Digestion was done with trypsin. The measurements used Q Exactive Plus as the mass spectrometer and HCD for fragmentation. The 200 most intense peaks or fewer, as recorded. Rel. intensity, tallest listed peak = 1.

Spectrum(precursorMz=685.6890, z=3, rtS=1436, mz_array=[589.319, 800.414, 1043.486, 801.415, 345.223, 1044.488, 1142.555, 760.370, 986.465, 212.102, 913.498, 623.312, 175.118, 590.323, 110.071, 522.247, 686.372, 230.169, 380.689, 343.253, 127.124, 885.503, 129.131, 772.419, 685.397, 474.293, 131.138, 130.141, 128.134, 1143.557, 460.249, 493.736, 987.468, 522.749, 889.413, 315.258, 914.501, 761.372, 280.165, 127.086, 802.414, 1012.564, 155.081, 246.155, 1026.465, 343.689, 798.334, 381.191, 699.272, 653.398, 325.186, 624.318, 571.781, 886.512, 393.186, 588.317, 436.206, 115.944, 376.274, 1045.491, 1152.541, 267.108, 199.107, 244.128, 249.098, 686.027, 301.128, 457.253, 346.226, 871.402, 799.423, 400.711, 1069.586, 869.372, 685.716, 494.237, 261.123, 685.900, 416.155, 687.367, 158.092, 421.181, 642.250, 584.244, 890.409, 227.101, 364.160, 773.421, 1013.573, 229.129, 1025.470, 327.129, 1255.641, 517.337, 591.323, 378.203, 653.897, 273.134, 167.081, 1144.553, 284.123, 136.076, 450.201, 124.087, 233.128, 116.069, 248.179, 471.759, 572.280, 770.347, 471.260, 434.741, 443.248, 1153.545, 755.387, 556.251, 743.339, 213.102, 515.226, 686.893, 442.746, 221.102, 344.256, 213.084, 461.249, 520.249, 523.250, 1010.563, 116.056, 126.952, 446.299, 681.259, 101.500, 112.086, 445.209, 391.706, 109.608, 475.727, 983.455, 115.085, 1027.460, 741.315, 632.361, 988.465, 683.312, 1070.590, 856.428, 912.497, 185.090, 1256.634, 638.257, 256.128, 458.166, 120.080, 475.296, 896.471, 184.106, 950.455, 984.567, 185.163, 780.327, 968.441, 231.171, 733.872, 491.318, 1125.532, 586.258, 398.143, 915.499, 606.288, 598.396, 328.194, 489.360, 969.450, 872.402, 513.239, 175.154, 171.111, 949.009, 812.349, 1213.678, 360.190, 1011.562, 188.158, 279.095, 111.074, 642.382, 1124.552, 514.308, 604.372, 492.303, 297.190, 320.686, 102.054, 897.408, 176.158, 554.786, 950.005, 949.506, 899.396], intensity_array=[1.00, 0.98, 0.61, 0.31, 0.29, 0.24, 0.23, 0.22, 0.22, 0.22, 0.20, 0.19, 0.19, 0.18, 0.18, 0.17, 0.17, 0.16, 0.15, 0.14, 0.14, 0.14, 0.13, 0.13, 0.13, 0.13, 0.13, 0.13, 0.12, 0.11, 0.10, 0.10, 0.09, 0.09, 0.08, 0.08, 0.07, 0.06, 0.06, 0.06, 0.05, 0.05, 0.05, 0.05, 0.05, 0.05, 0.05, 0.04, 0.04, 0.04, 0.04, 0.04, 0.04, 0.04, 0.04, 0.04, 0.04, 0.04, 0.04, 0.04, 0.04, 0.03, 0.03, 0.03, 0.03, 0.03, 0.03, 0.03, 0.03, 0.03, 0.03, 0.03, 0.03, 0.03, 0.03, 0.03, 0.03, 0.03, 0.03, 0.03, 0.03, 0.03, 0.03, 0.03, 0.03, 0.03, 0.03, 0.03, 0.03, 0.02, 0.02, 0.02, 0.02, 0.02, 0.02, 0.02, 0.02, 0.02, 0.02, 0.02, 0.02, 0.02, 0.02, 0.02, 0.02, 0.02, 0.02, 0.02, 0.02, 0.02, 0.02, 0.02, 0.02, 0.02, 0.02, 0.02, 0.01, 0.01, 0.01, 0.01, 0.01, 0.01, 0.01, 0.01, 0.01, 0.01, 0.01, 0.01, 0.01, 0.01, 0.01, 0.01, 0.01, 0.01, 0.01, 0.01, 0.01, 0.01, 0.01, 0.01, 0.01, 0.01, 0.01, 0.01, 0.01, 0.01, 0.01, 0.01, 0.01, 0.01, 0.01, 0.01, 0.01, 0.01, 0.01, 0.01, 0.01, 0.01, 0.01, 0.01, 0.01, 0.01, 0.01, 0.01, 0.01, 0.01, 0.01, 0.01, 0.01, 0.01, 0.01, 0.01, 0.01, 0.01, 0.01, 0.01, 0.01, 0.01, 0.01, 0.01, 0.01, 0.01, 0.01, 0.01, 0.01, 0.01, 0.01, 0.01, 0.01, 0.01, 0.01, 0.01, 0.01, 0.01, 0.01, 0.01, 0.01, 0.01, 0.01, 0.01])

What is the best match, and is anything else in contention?
[+229.1629]-IMDPNIVGPEHYDVAR
How sure: 99%

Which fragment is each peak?
102.054 immonium E
110.071 immonium H
111.074 immonium H 13C
112.086 immonium R-NH3
127.086 internal GP-CO
127.124 tag reporter
128.134 tag reporter
129.131 tag reporter
130.141 tag reporter
131.138 tag reporter
136.076 immonium Y
155.081 internal GP
158.092 y1-NH3
171.111 internal VA
175.118 y1
184.106 internal PN-CO
185.090 internal DP-CO
199.107 internal PE-CO
212.102 internal PN
213.084 internal DP
227.101 internal PE
229.129 y2-NH3
230.169 intact tag
231.171 intact tag 13C
246.155 y2
249.098 internal EH-H2O
267.108 internal EH
273.134 internal HY-CO
279.095 internal YD
284.123 internal GPE
301.128 internal HY
315.258 a1
325.186 internal PNI
327.129 internal DPN
328.194 y3-NH3
343.253 b1
344.256 b1 13C
345.223 y3
346.226 y3 13C
364.160 internal PEH
380.689 y6 2+
381.191 y6 2+ 13C
416.155 internal HYD
421.181 internal GPEH
436.206 y7-H2O 2+
445.209 y7 2+
446.299 a2
458.166 internal MDPN
460.249 y4
461.249 y4 13C
474.293 b2
475.296 b2 13C
493.736 y8 2+
494.237 y8 2+ 13C
513.239 y9-H2O 2+
515.226 internal HYDV
522.247 y9 2+
522.749 y9 2+ 13C
523.250 y9 2+ 13C2
571.781 y10 2+
572.280 y10 2+ 13C
589.319 b3
590.323 b3 13C
591.323 b3 13C2
606.288 y5-NH3
623.312 y5
624.318 y5 13C
642.250 internal PEHYD
733.872 y13 2+
741.315 internal PEHYDV
743.339 y6-NH3
760.370 y6
761.372 y6 13C
772.419 a5
773.421 a5 13C
800.414 b5
801.415 b5 13C
802.414 b5 13C2
871.402 y7-H2O
872.402 y7-H2O 13C
885.503 a6
886.512 a6 13C
889.413 y7
890.409 y7 13C
896.471 b6-NH3
913.498 b6
914.501 b6 13C
915.499 b6 13C2
984.567 a7
986.465 y8
987.468 y8 13C
988.465 y8 13C2
1012.564 b7
1013.573 b7 13C
1025.470 y9-H2O
1026.465 y9-NH3
1027.460 y9-NH3 13C
1043.486 y9
1044.488 y9 13C
1045.491 y9 13C2
1069.586 b8
1070.590 b8 13C
1124.552 y10-H2O
1125.532 y10-NH3
1142.555 y10
1143.557 y10 13C
1144.553 y10 13C2
1255.641 y11
1256.634 y11 13C